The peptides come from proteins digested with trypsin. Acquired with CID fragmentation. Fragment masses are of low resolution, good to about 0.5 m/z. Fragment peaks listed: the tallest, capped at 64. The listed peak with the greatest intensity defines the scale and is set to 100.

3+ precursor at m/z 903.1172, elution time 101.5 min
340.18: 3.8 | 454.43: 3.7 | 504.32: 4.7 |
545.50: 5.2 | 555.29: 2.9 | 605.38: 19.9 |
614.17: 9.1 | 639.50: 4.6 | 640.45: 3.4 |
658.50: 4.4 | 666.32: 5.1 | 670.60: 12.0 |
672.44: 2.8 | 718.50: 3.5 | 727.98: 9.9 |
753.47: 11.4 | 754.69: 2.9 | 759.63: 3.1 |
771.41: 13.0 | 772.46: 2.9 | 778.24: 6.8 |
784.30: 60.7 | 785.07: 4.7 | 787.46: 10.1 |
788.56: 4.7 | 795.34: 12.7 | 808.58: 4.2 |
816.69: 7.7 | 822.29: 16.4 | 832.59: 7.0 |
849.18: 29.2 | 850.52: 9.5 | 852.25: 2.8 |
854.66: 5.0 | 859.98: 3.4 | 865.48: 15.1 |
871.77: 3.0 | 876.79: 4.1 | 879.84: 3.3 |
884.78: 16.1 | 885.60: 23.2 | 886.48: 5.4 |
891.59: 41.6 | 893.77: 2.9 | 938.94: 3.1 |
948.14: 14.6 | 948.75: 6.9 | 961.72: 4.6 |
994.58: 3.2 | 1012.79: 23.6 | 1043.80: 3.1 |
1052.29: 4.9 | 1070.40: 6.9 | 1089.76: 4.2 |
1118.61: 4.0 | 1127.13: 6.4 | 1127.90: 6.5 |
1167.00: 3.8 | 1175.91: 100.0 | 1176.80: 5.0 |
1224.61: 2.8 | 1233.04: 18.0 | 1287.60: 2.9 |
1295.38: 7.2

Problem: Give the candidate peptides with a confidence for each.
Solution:
- ENNPNDEVVELDLHKENLPYLGR | 99%

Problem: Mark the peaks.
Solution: 605.38 [y5], 718.50 [y6], 832.59 [y7], 1089.76 [y9], 614.17 [y10^2], 670.60 [y11^2], 727.98 [y12^2], 849.18 [y14^2], 948.14 [y16^2], 1012.79 [y17^2], 1127.13 [y19^2], 1175.91 [y20^2], 1233.04 [y21^2], 822.29 [y21^3], 340.18 [b3-H2O], 666.32 [b6-H2O], 795.34 [b7-H2O], 784.30 [y13^2 or y20^3]

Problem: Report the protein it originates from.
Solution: FMN-dependent NADH:quinone oxidoreductase 1 (azoR1, O35022), residues 32 to 54.

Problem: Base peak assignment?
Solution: m/z: 1175.91 | Ion: y20^2 | Description: the last 20 residues (PNDEVVELDLHKENLPYLGR), charge 2+